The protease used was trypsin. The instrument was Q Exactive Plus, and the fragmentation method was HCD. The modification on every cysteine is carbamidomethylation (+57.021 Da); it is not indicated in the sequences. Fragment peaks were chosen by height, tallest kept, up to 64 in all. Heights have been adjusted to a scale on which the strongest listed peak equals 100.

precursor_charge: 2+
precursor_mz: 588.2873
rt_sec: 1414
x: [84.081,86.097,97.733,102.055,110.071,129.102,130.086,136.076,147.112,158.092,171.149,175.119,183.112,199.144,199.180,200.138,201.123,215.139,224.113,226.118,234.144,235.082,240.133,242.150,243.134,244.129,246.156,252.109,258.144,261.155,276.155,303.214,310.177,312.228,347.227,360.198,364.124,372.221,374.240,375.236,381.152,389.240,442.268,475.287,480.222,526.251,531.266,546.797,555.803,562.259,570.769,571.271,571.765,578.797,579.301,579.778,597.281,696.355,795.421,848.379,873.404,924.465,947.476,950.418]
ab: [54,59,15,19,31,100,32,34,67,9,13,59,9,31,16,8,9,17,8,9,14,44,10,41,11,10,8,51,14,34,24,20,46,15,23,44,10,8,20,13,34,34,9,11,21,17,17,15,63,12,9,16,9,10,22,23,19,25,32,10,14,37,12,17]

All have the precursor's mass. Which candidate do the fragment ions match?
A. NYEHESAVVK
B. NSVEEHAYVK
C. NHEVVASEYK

Pick C, NHEVVASEYK. b and y ions with a match: 2 for A, 2 for B and 11 for C.

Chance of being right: 99%
Peak labels: {"y1-H2O+": 129.102, "y1+": 147.112, "imm. K-NH3": 84.081, "b2+": 252.109, "y2+": 310.177, "b2-NH3+": 235.082, "y8+": 924.465, "b3+": 381.152, "imm. Y": 136.076, "y1-NH3+": 130.086, "y7+": 795.421, "imm. H": 110.071, "y6+": 696.355, "precursor-NH3++": 579.778, "b4+": 480.222, "imm. E": 102.055, "y5+": 597.281, "y4+": 526.251, "y9++": 531.266, "int VAS": 258.144, "b5-NH3+": 562.259, "b3-NH3+": 364.124, "int VAS-H2O": 240.133, "a2+": 224.113}